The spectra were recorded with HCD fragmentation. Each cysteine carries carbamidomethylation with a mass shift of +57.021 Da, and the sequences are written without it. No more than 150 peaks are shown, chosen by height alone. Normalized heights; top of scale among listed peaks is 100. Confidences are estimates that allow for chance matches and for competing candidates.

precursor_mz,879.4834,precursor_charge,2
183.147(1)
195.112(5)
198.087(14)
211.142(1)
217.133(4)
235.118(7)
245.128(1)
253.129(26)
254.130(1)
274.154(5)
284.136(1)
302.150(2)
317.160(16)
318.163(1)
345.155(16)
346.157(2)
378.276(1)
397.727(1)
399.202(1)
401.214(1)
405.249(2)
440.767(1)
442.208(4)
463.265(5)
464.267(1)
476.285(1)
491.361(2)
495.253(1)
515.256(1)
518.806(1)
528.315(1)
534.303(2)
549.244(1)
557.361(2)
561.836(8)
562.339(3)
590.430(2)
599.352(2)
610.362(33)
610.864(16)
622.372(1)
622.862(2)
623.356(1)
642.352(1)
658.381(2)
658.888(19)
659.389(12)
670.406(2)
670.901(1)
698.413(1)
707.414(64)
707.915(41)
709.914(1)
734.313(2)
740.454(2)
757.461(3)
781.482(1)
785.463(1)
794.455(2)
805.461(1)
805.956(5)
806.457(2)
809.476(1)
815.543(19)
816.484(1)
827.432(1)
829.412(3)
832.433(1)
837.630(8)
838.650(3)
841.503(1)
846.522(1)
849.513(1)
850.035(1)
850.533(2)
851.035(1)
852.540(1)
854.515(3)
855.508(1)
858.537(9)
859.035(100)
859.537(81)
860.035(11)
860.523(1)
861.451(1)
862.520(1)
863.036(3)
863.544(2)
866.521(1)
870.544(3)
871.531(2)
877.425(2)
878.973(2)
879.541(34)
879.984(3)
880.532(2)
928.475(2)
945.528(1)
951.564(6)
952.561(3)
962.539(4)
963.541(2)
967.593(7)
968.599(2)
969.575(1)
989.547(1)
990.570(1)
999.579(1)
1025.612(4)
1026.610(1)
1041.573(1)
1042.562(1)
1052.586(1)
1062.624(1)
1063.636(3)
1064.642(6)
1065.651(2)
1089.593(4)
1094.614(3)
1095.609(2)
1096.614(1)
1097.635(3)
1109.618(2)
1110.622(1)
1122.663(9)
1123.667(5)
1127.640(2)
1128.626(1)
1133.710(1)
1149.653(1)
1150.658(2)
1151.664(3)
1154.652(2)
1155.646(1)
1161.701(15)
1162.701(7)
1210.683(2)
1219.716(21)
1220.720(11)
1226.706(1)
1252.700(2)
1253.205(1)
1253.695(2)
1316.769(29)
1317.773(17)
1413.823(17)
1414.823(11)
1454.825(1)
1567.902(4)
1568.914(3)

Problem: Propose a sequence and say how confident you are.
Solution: [+43.0058]-GPFPPPPPLPLAAPLPH - 99%

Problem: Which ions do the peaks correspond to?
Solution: 253.129 -> y2, 463.265 -> y4, 534.303 -> y5, 1025.612 -> y10, 1122.663 -> y11, 561.836 -> y11++, 1219.716 -> y12, 610.362 -> y12++, 1316.769 -> y13, 658.888 -> y13++, 1413.823 -> y14, 707.414 -> y14++, 198.087 -> b2, 345.155 -> b3, 442.208 -> b4, 235.118 -> y2-H2O, 317.160 -> a3, 183.147 -> internal PL-CO, 195.112 -> internal PP, 211.142 -> internal PL, 217.133 -> internal PF-CO, 245.128 -> internal PF, 405.249 -> internal PPPL, 599.352 -> internal PPPPPL, 254.130 -> y2 isotope, 318.163 -> a3 isotope, 346.157 -> b3 isotope, 464.267 -> y4 isotope, 562.339 -> y11++ isotope, 610.864 -> y12++ isotope, 659.389 -> y13++ isotope, 707.915 -> y14++ isotope, 1026.610 -> y10 isotope, 1123.667 -> y11 isotope, 1220.720 -> y12 isotope, 1317.773 -> y13 isotope, 1414.823 -> y14 isotope

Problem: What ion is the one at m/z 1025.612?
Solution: m/z 1025.612 is y10: the last 10 residues (PLPLAAPLPH), charge 1+.

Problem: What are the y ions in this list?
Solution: y2, y4, y5, y10, y11, y12, y13 and y14.

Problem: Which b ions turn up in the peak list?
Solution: b2, b3 and b4.